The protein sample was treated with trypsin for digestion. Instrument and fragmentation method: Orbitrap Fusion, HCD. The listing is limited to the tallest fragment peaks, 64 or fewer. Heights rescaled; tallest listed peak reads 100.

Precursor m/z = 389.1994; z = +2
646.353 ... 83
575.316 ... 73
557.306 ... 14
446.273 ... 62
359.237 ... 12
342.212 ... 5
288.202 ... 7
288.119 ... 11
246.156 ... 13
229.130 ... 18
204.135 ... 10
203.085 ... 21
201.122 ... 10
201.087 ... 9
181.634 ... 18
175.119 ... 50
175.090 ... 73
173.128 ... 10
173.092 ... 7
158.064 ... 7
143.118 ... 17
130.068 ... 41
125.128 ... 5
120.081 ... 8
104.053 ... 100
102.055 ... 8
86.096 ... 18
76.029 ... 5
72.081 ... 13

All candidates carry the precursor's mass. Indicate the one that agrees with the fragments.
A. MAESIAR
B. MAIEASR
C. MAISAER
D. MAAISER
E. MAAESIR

A: MAESIAR. b and y ions matched: 7 for A, 4 for B, 4 for C, 4 for D and 5 for E.

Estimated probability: 85%
Close rivals: MAESAIR | 15%
Fragment matches, assuming the first: 86.10 imm. L/I | 102.06 imm. E | 104.05 imm. M | 173.09 int. AE-CO | 173.13 int. SI-CO | 175.09 a2 | 175.12 y1 | 201.09 int. AE | 201.12 int. SI | 203.09 b2 | 229.13 y2-NH3 | 246.16 y2 | 288.12 int. AES | 342.21 y3-NH3 | 359.24 y3 | 446.27 y4 | 557.31 y5-H2O | 575.32 y5 | 646.35 y6